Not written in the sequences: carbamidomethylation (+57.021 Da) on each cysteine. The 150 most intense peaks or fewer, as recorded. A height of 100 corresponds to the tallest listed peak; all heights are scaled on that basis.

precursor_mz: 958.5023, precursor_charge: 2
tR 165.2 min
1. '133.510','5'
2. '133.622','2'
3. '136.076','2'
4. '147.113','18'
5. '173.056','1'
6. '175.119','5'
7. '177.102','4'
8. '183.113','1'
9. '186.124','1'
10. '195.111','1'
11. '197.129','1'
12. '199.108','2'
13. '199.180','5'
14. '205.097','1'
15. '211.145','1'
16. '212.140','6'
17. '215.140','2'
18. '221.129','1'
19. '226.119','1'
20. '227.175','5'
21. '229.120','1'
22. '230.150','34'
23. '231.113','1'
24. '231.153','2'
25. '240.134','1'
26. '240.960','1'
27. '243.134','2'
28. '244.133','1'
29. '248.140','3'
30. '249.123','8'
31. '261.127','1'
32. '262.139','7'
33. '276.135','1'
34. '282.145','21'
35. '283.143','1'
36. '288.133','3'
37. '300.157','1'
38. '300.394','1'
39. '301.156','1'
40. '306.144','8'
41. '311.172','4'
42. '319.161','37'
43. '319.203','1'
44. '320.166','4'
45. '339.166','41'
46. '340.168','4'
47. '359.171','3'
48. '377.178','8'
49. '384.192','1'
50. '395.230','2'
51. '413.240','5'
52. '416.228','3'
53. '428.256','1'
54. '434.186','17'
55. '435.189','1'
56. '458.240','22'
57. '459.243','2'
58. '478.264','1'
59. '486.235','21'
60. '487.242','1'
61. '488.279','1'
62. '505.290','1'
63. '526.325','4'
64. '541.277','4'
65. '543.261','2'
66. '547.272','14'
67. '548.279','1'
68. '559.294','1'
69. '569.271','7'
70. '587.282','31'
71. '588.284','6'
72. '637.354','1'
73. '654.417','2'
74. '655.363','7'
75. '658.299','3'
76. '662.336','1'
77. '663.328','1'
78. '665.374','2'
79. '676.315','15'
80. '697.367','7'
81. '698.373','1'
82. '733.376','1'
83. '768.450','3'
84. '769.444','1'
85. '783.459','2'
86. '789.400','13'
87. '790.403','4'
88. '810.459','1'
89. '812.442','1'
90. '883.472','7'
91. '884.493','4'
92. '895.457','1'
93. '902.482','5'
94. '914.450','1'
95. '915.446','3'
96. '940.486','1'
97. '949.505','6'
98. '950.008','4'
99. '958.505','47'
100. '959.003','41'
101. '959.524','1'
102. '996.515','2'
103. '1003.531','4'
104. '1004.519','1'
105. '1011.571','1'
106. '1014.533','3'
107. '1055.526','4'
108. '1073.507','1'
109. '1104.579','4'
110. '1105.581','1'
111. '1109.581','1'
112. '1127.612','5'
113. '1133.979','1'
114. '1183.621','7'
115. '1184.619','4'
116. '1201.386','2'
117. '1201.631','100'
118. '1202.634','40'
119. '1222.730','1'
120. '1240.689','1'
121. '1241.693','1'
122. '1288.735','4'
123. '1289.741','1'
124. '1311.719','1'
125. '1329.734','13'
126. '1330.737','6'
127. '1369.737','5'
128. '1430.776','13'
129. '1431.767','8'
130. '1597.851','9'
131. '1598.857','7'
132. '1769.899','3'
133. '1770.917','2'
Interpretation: (-17.03)-QVAGFTKPTTIIELDGDK (confidence 99%)
Modified residues: cyclisation to pyroglutamate on the N-terminus; Formula: C86H138N20O29; Calculated monoisotopic mass: 1914.9939 Da; Precursor mass error: -2.0 ppm; Explained intensity: 87%; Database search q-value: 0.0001; Neutral mass: 1914.990 Da; Order not shown by the fragments: Q1-A3
Matched peaks:
1201.631  y11+
958.505  prec++
959.003  prec++ M+1
339.166  b4+
1202.634  y11+ M+1
319.161  y3+
230.150  internal TK
587.282  b6+
458.240  a5+
486.235  b5+
282.145  b3+
147.113  y1+
434.186  y4+
676.315  y6+
547.272  y5+
789.400  y7+
1329.734  y12+
1430.776  y13+
1597.851  b15+
249.123  internal FT
306.144  internal GFT
1598.857  b15+ M+1
569.271  b6-H2O+
697.367  b7-H2O+
1183.621  y11-H2O+
262.139  y2+
655.363  internal PTTIIE
212.140  internal TK-H2O
1330.737  y12+ M+1
588.284  b6+ M+1
949.505  prec-H2O++
413.240  internal PTTI
227.175  internal II
1369.737  b13+
199.180  internal II-CO
902.482  y8+
1127.612  b11+
1003.531  y9+
1104.579  y10+
320.166  y3+ M+1
790.403  y7+ M+1
340.168  b4+ M+1
1184.619  y11-H2O+ M+1
526.325  internal PTTII
177.102  internal GF-CO
950.008  prec-H2O++ M+1
311.172  a4+
1769.899  b17+
658.299  y6-H2O+
1014.533  b10+
288.133  internal GFT-H2O
243.134  internal IE
215.140  internal TI
199.108  internal PT
996.515  b10-H2O+
459.243  a5+ M+1
1770.917  b17+ M+1
231.153  internal TK M+1
205.097  internal GF
221.129  internal FT-CO
1240.689  b12+
548.279  y5+ M+1
276.135  internal AGF
231.113  internal FT-H2O
1241.693  b12+ M+1
1105.581  y10+ M+1
300.157  internal PTT
183.113  a2+
698.373  b7-H2O+ M+1
1311.719  y12-H2O+
173.056  internal DG
435.189  y4+ M+1
197.129  internal TI-H2O
229.120  internal LD
487.242  b5+ M+1

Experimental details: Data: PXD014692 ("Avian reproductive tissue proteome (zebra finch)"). Organism of origin: Taeniopygia guttata. Sample conditions: run type: fraction series; extract: RIPA buffer protein extract, SDS-PAGE in-gel tryptic digest. The peptides result from digestion with trypsin. Instrument: Q Exactive (fragmentation by HCD).